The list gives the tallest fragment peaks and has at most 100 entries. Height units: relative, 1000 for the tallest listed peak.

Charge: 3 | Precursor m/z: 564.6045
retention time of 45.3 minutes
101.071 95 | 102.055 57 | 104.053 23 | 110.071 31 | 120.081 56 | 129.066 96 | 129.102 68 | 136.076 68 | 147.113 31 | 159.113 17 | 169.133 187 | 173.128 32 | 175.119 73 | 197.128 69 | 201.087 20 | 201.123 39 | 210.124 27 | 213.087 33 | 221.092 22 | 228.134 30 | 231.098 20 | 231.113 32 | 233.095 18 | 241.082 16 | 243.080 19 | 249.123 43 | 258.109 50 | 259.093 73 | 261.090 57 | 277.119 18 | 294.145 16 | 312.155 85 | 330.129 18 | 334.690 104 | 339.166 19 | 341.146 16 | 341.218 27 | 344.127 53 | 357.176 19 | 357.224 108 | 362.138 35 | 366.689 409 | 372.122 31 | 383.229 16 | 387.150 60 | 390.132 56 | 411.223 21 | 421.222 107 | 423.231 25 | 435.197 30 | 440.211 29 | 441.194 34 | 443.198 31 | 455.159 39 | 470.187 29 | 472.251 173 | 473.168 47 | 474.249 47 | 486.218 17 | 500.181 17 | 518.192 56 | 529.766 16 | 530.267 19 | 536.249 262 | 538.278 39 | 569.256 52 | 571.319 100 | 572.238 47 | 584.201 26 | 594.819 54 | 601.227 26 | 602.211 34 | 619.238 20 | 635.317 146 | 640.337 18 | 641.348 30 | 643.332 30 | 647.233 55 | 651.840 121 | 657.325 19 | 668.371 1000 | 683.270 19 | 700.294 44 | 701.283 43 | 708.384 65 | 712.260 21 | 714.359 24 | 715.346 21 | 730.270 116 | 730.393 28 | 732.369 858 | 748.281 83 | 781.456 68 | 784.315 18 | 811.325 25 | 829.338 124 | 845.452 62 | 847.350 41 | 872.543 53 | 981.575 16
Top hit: GAEEMETVIPVDVM[+15.9949]R, 99%
Modified residues: oxidation on M14
Matched intensity: 67%
Cleavages seen: 12 of 14
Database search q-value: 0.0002
From protein: Parkinson disease protein 7 (PARK7, Q99497)
Protein positions: 13-27
Protein's organism: Homo sapiens
Explained peaks:
668.371 y(6)-CH4SO
732.369 y(6)
366.689 y(6)²⁺
536.249 y(4)
472.251 y(4)-CH4SO
635.317 y(5)
829.338 b(8)-H2O
730.270 b(7)-H2O
357.224 y(3)-CH4SO
421.222 y(3)
334.690 y(6)-CH4SO²⁺
571.319 y(5)-CH4SO
129.066 b(2)
101.071 a(2)
312.155 PVD internal
748.281 b(7)
175.119 y(1)
781.456 y(7)-CH4SO
845.452 y(7)
387.150 b(4)
102.055 Imm-E
390.132 EEM internal
518.192 b(5)
647.233 b(6)
344.127 MET-H2O internal
258.109 b(3)
847.350 b(8)
362.138 MET internal
372.122 EEM-H2O internal
423.231 y(7)²⁺
714.359 y(6)-H2O
104.053 Imm-M
715.346 y(6)-NH3
411.223 PVDV internal
619.238 a(6)
330.129 AEE internal
500.181 b(5)-H2O
981.575 y(9)-CH4SO

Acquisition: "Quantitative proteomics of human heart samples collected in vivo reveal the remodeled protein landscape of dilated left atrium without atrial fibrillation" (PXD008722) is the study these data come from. The biological material was derived from Homo sapiens. Protease used: trypsin. For these measurements the instrument was Q Exactive and fragmentation was done by HCD.